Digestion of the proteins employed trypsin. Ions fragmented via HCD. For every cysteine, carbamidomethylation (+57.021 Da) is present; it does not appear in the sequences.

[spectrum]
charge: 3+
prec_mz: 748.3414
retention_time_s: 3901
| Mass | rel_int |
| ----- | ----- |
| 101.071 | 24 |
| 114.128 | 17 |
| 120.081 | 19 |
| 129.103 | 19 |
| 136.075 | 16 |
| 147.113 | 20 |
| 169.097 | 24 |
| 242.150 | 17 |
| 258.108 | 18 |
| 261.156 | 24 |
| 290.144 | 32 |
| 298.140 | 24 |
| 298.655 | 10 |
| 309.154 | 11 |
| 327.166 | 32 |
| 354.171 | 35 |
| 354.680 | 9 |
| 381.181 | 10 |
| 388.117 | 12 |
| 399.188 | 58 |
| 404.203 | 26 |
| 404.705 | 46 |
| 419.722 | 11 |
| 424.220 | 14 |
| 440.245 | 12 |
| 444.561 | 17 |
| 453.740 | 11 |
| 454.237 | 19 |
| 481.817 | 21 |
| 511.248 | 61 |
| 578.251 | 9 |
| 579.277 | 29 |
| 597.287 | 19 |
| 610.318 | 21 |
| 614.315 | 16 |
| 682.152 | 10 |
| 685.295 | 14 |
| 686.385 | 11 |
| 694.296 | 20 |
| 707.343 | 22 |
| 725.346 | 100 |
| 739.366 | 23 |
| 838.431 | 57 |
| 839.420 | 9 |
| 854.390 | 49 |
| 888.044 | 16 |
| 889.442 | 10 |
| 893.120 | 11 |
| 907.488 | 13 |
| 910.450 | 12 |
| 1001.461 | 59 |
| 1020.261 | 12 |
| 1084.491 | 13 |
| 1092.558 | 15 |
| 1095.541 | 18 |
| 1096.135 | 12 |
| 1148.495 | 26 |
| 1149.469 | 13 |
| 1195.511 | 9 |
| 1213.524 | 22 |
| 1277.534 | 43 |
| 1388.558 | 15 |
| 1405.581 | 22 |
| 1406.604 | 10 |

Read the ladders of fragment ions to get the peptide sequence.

Precursor neutral mass is 2242.002 Da (m/z 748.3414, charge state 3+).

With water plus a proton (19.018) as the starting point, the y ladder from the C-terminus reads:
y1 147.113: +128.095 = K
y2 261.156: +114.043 = N
y3 424.220: +163.064 = Y
y4 511.248: +87.028 = S
y5 610.318: +99.070 = V
y6 739.366: +129.048 = E
y7 854.390: +115.024 = D
y8 1001.461: +147.071 = F
y9 1148.495: +147.034 = M(+15.99)
y10 1277.534: +129.039 = E
y11 1405.581: +128.047 = Q
Final y -> MH+: 837.43 = residues left unassigned

The b series is read from the N-terminus and starts from a proton (1.007):
b2 169.097: +168.090 = a gap that fits A + P (order open)
b3 298.140: +129.043 = E
b4 399.188: +101.048 = T
b6 597.287: +198.099 = a gap that fits P + T (order open)
b7 725.346: +128.059 = Q
b8 838.431: +113.085 = L/I
b10 1095.541: +257.110 = a gap that fits A + W, or E + Q (order open)

The steps fix [168.090]ET[198.099]QLQEM(ox)FDEVSYNK, where a mass stands for residues that they leave open. Leu and Ile weigh the same, so both are written L.

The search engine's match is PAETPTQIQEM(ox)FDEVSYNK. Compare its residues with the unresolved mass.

PA weighs 168.090, for the gap of 168.090.
PT weighs 198.100, for the gap of 198.099.
Calculated mass 2242.010 Da; observed 2242.002 Da.

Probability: 99%
Peak assignments: imm(Q) = 101.071, imm(F) = 120.081, y1-H2O = 129.103, imm(Y) = 136.075, y1 = 147.113, b2 = 169.097, int QI = 242.150, int QE = 258.108, y2 = 261.156, b3 = 298.140, int PTQ-H2O = 309.154, int PTQ = 327.166, b4-H2O = 381.181, b4 = 399.188, y3 = 424.220, y4 = 511.248, b6-H2O = 579.277, b6 = 597.287, y5 = 610.318, y11-H2O++ = 694.296, b7-H2O = 707.343, b7 = 725.346, y6 = 739.366, b8 = 838.431, y7 = 854.390, y8 = 1001.461, y9-CH4SO = 1084.491, b10 = 1095.541, y9 = 1148.495, y10 = 1277.534, y11-NH3 = 1388.558, y11 = 1405.581